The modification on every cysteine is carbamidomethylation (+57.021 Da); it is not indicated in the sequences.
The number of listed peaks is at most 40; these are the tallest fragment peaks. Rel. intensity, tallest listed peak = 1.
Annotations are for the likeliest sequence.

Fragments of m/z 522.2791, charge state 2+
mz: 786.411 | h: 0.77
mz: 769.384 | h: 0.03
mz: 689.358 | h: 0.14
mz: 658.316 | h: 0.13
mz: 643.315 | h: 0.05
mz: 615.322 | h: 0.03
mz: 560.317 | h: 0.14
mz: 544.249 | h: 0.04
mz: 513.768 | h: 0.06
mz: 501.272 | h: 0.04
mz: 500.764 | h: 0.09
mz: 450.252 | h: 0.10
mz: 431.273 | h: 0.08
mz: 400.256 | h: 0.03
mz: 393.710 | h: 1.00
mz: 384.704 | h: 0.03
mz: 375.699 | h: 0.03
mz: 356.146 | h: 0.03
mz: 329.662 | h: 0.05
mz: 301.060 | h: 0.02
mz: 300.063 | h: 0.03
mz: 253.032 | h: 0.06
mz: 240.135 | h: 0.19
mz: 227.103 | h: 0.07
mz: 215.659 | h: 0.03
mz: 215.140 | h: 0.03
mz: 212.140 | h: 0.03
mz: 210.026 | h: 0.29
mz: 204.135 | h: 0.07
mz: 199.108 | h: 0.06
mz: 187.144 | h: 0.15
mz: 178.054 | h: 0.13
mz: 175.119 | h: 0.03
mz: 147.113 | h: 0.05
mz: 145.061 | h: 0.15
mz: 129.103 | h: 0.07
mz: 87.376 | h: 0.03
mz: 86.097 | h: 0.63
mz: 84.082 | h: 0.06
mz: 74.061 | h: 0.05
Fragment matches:
74.061 → Imm-T
84.082 → Imm-K-NH3
86.097 → Imm-L/I
129.103 → y1-H2O
145.061 → b1
147.113 → y1
199.108 → internal PE-CO
227.103 → internal PE
240.135 → b2-H2O
356.146 → internal PEE
384.704 → y6-H2O 2+
393.710 → y6 2+
431.273 → y3
450.252 → y7 2+
513.768 → parent-NH3 2+
560.317 → y4
689.358 → y5
769.384 → y6-NH3
786.411 → y6
First choice: [Carbamyl]-TLPEEQRK - fairly confident
Monoisotopic mass: 1042.5407 Da
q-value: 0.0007
Species: Candidatus Nitrospira
Neutral mass: 1042.544 Da

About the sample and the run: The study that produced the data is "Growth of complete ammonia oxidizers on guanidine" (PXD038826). Taxon: Candidatus Nitrospira inopinata. For digestion, trypsin was used. Instrument: Q Exactive HF, HCD.